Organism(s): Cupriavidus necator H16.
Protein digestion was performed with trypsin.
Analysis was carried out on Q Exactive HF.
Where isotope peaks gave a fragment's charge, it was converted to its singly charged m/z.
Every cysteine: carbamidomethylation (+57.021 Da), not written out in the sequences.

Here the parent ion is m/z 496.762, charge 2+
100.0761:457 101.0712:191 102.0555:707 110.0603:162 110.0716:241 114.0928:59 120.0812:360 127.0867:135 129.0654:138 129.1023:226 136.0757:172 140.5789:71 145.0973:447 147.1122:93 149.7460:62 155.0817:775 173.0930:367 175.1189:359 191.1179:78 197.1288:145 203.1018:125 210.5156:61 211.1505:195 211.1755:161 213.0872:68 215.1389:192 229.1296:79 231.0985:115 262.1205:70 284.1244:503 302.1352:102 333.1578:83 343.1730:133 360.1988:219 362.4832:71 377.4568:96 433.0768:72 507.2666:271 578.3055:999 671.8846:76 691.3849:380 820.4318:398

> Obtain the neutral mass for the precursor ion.
The calculation (m/z − 1.00728) × 2 returns 991.509 Da.

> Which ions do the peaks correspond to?
E immonium 102.0555, F immonium 120.0812, a2 145.0973, b2-H2O 155.0817, b2 173.0930, y1 175.1189, int(TE-CO) 203.1018, int(TE-H2O) 213.0872, y2-NH3 229.1296, int(TE) 231.0985, int(FN) 262.1205, b3-H2O 284.1244, b3 302.1352, int(AFN) 333.1578, y3-NH3 343.1730, y3 360.1988, y4 507.2666, y5 578.3055, y6 691.3849, y7 820.4318

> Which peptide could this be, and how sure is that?
ATEIAFNAR, 99%